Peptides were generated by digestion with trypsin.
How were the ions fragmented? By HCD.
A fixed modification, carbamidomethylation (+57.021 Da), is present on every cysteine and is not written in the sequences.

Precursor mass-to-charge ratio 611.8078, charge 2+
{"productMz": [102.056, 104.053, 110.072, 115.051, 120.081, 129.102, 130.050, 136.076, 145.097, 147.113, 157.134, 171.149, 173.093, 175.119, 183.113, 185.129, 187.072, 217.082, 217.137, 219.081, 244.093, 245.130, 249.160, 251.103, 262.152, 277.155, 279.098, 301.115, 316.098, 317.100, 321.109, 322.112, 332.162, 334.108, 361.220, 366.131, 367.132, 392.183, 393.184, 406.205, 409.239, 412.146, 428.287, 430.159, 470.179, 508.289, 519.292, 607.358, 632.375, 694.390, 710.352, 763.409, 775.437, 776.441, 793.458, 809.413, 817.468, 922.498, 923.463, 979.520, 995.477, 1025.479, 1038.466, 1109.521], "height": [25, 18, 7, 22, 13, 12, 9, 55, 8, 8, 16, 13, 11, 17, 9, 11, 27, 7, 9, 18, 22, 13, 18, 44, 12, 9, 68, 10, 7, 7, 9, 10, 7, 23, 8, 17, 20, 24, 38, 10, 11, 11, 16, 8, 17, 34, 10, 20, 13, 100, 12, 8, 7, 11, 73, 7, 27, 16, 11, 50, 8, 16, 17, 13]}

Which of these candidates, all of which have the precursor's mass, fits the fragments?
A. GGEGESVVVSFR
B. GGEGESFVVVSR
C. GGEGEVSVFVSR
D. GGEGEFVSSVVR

C, that is, GGEGEVSVFVSR. b and y ion matches: 10 for A, 10 for B, 13 for C and 8 for D.

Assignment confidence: 0.99
Peak assignments: Imm-E at 102.056, b2+ at 115.051, Imm-F at 120.081, y1+ at 175.119, b3+ at 244.093, y2+ at 262.152, b4+ at 301.115, y3+ at 361.220, b5-H2O+ at 412.146, b5+ at 430.159, y4+ at 508.289, y5+ at 607.358, y6+ at 694.390, y7+ at 793.458, y8+ at 922.498, y9+ at 979.520